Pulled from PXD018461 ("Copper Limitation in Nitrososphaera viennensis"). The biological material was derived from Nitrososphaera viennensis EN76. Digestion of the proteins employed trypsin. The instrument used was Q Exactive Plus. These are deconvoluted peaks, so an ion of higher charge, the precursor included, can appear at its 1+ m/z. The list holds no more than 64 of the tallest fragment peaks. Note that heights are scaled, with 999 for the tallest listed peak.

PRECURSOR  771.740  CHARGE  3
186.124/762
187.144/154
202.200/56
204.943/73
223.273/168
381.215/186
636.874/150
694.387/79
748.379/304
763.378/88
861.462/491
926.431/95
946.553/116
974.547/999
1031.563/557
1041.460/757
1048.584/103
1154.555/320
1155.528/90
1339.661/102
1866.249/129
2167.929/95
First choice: LRWEYLLGKIDYASSHYAK
Conf.: 99%
Alternatives: -
Elemental formula: C109H161N27O29
Monoisotopic mass: 2312.1954 Da
Matched intensity: 85%
Backbone bonds with an ion: 9 of 18
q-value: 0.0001
Protein: Roadblock/LAMTOR2 domain-containing protein (NVIE_016030, A0A060HKV5)
Location: 66-84
Measured neutral mass: 2312.198 Da
Annotation: 974.547 = b7, 186.124 = internal GK, 1041.460 = y9, 1031.563 = b8, 861.462 = b6, 1154.555 = y10, 748.379 = b5, 381.215 = y3, 636.874 = b10 2+, 946.553 = a7, 1339.661 = y12, 926.431 = y8, 763.378 = y7, 694.387 = b11 2+